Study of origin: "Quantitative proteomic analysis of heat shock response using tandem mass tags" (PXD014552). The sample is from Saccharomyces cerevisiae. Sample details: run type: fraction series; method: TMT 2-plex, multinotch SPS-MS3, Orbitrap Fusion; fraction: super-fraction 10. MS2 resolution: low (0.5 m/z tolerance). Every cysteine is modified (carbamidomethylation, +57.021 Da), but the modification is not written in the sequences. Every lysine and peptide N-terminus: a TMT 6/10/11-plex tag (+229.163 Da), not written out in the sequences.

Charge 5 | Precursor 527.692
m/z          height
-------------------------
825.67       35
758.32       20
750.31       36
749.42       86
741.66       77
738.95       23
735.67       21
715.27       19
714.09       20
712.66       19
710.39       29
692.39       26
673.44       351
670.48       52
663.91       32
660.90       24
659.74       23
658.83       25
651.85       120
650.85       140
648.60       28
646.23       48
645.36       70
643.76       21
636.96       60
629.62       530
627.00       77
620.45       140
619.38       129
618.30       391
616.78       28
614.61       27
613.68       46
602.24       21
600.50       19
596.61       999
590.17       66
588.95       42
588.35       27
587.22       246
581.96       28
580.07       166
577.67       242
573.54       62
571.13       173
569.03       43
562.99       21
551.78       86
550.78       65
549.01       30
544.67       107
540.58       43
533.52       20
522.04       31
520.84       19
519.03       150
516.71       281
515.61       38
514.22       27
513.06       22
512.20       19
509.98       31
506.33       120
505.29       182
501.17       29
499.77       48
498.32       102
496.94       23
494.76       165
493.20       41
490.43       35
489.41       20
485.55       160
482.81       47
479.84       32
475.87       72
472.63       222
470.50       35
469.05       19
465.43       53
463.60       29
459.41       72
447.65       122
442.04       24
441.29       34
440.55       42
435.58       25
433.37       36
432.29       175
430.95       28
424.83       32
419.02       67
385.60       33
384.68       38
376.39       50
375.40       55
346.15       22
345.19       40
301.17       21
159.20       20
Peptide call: KVACIGAWHPAHVMWSVAR (confident, 98%)
Formula: C115[13C]8H190N32[15N]2O26S2 | Source protein: Large ribosomal subunit protein uL3 (RPL3, P14126) | Protein positions: 248-266 | Residues whose order the peaks leave open: K1-G6, W8-H9, P10-H12, V17-R19
Fragment ions: 596.61 b12^3 | 629.62 b13^3 | 618.30 y5 | 516.71 y13^3 | 577.67 y10^2 | 432.29 y4 | 580.07 b7^2 | 494.76 b9^3 | 619.38 y5 M+1 | 749.42 y6 | 345.19 y3 | 433.37 y4 M+1 | 750.31 y6 M+1